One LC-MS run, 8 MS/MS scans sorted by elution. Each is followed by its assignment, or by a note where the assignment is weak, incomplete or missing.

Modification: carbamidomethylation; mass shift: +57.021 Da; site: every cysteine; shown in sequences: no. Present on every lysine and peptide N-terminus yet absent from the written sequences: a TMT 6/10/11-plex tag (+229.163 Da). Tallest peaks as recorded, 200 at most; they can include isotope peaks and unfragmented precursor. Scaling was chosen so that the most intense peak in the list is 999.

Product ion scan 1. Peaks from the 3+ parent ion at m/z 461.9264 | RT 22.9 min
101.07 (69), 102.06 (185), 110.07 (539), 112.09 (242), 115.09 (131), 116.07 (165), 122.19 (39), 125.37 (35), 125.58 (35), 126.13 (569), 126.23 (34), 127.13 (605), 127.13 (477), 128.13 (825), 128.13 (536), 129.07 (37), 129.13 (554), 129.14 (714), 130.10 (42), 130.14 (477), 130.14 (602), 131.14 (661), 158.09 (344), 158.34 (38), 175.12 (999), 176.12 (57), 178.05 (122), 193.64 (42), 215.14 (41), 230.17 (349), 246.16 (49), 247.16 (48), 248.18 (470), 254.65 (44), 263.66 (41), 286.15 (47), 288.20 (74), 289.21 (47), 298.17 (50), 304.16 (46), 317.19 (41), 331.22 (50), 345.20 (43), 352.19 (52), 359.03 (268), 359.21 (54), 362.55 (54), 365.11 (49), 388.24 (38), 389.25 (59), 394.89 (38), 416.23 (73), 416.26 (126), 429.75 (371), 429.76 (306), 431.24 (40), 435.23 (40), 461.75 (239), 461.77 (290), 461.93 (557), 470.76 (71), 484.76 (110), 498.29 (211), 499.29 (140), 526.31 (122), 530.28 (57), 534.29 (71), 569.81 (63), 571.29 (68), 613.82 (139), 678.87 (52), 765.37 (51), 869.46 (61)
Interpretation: DANTQVHTLR (prob. 0.75); or something unlisted (prob. 0.25)
Fragment assignments:
y1	175.12
y2	288.20
y3	389.25
y4	526.31
y4^2	263.66
b1	345.20
b2	416.23
b3	530.28
y1-NH3	158.09
y4-H2O^2	254.65
a2	388.24
precursor^3	461.93
imm Q	101.07
imm H	110.07
imm R-NH3	112.09
tag ion	230.17
reporter ion	126.13
reporter ion	127.13
reporter ion	127.13
reporter ion	128.13
reporter ion	128.13
reporter ion	129.13
reporter ion	129.14
reporter ion	130.14
reporter ion	130.14
reporter ion	131.14
y1 isotope	176.12

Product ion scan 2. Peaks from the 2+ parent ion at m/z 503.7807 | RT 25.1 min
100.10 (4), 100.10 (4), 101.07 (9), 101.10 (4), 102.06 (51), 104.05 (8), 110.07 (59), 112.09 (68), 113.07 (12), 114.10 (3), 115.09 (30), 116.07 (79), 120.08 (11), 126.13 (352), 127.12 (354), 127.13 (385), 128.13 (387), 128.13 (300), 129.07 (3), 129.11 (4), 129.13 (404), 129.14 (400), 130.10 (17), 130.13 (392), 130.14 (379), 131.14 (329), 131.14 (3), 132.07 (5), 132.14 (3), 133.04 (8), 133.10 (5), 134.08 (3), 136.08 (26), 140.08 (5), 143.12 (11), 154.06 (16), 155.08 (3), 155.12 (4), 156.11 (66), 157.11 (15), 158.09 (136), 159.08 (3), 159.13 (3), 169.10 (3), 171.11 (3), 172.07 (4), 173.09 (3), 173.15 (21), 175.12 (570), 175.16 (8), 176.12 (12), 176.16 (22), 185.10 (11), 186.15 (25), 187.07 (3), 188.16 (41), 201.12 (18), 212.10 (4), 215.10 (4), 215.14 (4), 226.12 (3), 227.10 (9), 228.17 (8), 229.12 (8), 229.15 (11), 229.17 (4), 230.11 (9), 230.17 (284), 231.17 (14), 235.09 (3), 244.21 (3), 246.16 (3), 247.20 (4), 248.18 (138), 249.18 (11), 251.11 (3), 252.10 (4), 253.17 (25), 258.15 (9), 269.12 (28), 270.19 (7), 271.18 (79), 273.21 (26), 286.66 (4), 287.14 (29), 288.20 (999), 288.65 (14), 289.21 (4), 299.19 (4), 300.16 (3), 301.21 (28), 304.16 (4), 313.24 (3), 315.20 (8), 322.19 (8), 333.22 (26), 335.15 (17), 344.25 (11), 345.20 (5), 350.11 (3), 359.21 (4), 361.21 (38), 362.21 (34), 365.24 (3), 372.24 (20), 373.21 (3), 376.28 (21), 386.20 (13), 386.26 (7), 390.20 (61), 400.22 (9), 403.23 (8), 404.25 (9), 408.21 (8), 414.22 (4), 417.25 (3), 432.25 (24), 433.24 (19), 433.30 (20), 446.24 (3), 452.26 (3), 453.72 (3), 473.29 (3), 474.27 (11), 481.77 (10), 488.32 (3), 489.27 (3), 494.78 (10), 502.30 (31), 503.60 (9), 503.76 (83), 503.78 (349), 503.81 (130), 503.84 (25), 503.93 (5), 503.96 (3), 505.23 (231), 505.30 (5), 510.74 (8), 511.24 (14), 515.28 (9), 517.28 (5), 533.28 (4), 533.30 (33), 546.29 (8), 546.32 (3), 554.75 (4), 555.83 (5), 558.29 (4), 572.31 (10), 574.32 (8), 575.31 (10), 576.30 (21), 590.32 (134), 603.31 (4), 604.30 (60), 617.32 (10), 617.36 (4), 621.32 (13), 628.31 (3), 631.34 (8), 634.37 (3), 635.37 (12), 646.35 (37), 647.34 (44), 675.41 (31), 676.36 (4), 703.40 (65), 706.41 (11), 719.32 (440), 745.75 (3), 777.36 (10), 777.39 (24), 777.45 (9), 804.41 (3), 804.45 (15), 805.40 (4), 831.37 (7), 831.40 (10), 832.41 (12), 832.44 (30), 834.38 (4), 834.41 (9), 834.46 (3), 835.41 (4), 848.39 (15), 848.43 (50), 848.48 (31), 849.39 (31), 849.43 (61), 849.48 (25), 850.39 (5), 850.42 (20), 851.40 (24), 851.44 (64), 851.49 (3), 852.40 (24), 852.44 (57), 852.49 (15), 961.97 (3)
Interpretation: MATGLER (prob. 0.80); or something unlisted (prob. 0.20)
Fragment assignments:
y1	175.12
y2	304.16
y3	417.25
y4	474.27
y5	575.31
y6	646.35
b1	361.21
b2	432.25
b3	533.30
b4	590.32
b5	703.40
b6	832.44
y1-H2O	157.11
y1-NH3	158.09
y2-NH3	287.14
y3-NH3	400.22
y5-NH3	558.29
b3-H2O	515.28
b4-H2O	572.31
a1	333.22
a2	404.25
a5	675.41
a6	804.45
precursor-H2O^2	494.78
precursor^2	503.78
ATG-H2O internal	212.10
ATG internal	230.11
GLE internal	300.16
imm E	102.06
imm M	104.05
imm R-NH3	112.09
imm R	129.11
tag ion	230.17
reporter ion	126.13
reporter ion	127.12
reporter ion	127.13
reporter ion	128.13
reporter ion	128.13
reporter ion	129.13
reporter ion	129.14
reporter ion	130.13
reporter ion	130.14
reporter ion	131.14
reporter ion	131.14
reporter ion isotope	132.14
y1 isotope	176.12
tag ion isotope	231.17

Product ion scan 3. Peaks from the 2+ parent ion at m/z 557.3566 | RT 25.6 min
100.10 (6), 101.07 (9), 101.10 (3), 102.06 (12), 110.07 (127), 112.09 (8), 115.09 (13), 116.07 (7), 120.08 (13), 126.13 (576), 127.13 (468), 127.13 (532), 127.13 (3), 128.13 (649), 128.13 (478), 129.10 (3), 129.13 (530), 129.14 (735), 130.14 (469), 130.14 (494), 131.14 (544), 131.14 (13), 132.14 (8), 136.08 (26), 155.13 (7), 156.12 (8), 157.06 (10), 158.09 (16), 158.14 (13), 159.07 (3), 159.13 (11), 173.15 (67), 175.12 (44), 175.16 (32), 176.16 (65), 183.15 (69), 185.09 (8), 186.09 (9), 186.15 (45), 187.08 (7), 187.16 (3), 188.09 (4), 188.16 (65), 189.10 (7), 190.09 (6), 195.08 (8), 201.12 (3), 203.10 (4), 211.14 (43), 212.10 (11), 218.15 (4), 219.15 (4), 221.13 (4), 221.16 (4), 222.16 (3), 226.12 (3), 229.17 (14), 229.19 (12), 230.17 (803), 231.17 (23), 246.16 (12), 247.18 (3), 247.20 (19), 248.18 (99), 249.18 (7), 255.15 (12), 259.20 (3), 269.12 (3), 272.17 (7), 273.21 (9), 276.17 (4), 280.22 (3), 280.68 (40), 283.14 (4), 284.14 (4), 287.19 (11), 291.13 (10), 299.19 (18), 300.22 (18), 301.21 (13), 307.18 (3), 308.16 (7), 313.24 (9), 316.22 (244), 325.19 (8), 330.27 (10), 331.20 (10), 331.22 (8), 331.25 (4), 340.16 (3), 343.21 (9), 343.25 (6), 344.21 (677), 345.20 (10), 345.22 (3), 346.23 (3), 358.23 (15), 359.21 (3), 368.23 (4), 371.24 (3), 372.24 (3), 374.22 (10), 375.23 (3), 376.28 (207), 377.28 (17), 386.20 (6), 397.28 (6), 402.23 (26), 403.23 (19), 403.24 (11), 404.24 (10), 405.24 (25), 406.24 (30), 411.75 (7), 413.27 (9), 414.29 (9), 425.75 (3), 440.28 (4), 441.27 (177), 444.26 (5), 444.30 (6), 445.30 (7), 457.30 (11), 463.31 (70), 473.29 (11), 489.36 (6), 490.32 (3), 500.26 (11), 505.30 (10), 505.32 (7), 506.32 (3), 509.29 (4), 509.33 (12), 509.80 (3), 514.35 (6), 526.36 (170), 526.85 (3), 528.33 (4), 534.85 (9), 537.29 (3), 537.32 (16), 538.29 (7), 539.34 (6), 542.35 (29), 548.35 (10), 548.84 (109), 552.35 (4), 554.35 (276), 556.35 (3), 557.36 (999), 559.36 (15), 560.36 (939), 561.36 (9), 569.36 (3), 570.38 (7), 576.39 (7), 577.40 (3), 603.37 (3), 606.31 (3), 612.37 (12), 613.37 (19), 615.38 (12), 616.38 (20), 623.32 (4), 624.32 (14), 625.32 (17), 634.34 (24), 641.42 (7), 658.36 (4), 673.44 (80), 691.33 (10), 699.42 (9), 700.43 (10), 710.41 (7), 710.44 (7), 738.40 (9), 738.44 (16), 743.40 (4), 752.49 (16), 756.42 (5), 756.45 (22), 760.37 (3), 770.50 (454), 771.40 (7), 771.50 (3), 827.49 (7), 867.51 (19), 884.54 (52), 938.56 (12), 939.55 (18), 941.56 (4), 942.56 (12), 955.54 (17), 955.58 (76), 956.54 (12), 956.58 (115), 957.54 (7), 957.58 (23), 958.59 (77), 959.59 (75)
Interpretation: none found

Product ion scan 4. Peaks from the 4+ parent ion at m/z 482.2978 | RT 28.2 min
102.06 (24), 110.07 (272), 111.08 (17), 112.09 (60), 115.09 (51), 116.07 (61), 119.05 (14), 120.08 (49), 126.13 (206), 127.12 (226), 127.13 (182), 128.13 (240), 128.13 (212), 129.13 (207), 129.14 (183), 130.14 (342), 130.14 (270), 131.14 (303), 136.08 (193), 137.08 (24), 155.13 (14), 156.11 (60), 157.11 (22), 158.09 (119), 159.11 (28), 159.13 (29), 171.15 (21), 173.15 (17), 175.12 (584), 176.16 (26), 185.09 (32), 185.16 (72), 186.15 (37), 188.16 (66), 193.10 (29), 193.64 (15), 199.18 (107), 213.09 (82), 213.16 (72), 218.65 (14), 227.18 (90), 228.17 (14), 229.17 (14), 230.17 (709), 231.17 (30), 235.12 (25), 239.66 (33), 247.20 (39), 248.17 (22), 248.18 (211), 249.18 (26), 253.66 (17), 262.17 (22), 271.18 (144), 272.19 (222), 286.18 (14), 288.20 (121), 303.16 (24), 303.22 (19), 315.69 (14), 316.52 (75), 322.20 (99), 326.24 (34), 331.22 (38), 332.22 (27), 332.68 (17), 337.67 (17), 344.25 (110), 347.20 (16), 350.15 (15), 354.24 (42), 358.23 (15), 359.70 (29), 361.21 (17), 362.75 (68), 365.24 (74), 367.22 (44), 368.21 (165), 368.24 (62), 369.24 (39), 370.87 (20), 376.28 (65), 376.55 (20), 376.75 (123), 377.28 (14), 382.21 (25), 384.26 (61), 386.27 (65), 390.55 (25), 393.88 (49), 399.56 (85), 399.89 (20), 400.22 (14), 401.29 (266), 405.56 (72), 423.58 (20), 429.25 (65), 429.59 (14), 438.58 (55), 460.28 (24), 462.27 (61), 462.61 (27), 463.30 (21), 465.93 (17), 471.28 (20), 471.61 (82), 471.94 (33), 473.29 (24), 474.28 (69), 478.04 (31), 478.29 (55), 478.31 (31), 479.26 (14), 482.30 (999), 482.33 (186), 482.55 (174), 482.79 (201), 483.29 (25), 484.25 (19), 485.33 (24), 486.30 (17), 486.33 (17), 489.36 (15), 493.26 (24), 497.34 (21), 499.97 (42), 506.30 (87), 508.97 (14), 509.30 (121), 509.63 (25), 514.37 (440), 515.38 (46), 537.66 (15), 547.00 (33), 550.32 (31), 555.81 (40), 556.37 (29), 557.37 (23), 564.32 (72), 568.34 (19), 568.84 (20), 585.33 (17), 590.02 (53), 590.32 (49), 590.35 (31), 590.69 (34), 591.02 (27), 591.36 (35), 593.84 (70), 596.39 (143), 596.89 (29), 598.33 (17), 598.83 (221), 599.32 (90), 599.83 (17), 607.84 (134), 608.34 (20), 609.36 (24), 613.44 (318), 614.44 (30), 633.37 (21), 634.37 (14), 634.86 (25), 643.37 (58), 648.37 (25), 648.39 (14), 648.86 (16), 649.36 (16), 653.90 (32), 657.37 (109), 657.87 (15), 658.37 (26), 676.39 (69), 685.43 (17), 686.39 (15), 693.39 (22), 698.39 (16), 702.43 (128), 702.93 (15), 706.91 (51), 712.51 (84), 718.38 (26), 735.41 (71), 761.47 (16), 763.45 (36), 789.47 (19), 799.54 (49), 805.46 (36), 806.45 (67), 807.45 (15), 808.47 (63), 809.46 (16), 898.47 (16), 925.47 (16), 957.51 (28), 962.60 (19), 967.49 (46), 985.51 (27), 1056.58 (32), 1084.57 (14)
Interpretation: unknown

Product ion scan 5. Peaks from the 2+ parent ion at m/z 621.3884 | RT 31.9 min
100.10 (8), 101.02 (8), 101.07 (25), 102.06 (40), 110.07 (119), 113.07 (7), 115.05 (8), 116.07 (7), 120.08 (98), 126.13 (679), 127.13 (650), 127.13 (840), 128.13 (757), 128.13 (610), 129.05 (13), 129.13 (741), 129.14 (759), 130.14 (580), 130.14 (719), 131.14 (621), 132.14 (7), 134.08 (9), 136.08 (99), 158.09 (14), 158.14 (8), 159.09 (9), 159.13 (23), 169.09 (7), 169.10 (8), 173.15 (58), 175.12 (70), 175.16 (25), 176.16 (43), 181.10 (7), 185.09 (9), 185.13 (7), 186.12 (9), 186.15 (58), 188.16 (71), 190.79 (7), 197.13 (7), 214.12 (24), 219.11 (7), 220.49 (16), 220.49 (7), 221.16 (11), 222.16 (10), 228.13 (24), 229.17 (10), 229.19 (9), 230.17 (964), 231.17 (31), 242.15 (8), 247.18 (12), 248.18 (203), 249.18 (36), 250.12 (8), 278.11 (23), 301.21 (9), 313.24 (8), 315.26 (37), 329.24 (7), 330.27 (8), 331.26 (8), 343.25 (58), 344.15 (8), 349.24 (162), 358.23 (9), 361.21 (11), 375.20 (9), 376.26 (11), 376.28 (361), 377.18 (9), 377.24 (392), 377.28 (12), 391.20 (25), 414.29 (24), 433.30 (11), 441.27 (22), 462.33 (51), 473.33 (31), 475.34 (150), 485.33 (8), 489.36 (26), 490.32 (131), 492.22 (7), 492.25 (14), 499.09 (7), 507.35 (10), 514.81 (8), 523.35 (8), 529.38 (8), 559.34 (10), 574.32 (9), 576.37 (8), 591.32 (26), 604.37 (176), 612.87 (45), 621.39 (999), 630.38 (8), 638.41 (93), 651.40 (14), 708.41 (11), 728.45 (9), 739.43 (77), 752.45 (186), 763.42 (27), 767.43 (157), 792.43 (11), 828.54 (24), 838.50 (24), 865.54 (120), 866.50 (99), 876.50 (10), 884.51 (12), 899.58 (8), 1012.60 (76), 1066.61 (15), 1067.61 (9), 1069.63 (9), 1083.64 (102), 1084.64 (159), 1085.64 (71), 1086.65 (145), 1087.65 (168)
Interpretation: unidentified

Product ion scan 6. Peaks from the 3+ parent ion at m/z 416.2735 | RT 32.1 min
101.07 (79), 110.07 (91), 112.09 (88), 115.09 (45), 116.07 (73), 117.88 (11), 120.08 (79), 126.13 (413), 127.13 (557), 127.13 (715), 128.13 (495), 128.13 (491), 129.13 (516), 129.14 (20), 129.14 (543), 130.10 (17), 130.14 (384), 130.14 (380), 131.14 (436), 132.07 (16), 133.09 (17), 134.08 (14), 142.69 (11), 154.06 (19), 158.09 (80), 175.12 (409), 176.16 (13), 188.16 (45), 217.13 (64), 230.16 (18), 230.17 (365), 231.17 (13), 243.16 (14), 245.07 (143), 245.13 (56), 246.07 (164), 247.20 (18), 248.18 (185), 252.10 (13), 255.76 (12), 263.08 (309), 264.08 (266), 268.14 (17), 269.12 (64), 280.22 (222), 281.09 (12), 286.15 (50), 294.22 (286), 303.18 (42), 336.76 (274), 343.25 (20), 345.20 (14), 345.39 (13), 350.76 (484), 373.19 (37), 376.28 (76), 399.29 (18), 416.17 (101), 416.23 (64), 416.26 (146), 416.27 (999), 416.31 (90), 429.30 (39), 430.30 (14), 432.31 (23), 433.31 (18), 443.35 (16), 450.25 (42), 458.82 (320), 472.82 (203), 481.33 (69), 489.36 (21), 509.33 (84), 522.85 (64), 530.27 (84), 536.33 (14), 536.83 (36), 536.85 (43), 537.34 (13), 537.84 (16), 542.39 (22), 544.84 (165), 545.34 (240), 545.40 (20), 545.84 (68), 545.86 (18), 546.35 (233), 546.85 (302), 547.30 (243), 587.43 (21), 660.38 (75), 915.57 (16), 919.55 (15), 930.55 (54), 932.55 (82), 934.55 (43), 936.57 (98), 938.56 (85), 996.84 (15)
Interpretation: unknown

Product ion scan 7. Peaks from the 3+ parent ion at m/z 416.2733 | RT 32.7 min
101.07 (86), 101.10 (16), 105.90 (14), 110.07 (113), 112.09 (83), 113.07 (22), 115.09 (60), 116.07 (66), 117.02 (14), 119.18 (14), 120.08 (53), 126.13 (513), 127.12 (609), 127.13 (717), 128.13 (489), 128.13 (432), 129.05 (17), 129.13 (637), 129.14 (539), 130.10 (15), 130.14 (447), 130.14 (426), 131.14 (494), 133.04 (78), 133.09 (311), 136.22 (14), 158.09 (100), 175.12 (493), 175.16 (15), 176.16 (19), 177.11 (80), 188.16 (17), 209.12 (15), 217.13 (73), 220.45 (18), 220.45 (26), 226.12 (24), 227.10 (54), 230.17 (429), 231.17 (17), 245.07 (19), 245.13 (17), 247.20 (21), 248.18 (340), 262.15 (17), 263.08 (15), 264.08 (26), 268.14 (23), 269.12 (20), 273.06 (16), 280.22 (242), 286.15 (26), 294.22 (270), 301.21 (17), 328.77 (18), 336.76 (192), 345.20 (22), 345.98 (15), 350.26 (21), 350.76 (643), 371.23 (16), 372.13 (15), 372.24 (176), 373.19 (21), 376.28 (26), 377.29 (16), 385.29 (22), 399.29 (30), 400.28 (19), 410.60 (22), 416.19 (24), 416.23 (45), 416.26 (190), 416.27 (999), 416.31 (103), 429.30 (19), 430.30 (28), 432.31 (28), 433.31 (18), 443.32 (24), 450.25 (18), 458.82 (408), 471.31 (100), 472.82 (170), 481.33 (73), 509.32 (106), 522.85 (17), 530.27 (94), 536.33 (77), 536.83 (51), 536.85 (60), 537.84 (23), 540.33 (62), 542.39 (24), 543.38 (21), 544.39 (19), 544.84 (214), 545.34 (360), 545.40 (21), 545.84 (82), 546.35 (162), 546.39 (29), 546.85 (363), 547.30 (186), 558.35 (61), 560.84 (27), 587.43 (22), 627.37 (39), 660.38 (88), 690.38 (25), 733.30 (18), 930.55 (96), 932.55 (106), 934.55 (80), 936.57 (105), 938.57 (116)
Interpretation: none found

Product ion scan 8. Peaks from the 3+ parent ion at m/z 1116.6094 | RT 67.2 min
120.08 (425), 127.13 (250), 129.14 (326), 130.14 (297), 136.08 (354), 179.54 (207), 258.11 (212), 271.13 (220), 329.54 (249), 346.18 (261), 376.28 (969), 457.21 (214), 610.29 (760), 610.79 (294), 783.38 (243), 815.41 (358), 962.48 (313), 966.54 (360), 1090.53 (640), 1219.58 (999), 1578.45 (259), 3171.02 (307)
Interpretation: unidentified

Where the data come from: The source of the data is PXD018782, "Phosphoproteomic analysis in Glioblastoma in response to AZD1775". Biological source: Homo sapiens. The peptides come from proteins digested with trypsin. Fragmented using HCD.